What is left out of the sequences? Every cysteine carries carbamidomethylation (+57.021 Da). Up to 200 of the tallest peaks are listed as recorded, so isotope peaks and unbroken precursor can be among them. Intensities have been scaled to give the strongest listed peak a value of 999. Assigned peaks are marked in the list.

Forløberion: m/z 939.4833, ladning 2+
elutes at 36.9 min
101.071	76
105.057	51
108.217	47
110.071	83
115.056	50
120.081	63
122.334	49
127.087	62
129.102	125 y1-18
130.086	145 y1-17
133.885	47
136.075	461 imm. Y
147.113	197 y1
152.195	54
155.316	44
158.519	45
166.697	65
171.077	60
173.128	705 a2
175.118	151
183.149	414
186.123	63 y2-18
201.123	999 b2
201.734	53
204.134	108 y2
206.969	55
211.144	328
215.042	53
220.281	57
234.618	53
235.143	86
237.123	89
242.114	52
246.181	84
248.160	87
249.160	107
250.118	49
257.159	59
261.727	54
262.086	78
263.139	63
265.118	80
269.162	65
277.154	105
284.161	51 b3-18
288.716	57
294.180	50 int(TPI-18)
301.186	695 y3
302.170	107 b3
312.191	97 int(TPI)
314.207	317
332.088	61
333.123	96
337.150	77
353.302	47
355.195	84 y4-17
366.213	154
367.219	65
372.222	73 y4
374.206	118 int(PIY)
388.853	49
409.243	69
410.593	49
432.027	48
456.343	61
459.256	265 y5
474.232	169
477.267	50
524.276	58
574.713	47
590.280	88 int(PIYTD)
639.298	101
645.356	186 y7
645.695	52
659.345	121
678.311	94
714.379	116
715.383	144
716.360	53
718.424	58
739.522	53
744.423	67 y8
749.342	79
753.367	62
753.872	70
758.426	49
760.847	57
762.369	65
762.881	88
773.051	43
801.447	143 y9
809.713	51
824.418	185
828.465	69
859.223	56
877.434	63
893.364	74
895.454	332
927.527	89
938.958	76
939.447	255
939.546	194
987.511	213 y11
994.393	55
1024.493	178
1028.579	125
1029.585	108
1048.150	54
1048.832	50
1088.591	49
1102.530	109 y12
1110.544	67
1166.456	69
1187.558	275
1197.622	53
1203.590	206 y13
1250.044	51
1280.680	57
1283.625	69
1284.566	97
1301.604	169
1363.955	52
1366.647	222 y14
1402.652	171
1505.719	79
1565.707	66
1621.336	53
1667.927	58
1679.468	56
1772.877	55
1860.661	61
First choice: TVTPIYTDGEGVSVSAPGK
How sure: 99%
Elemental formula: C82H132N20O30; Precursor error: +5.4 ppm; Explained intensity: 37%; Bond coverage: 14 of 18; Protein match: Collagen alpha-1(XIV) chain (COL14A1, Q05707); Location: 807-825; Order not fixed by the main ion series: T1-V2, P4-I5, G9-E10, S13-V14
Likely also present: SLIYTNYEAGKDDYVK, 2+, precursor 939.97. Ions: 246.181 y2, 314.207 b3, 409.243 y3, 477.267 b4, 639.298 y5, 824.418 y7, 895.454 y8, 1024.493 y9, 1187.558 y10, 1301.604 y11, 1402.652 y12, 1565.707 y13

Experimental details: The sample analysed here came from Homo sapiens. Note that fragmentation was by HCD.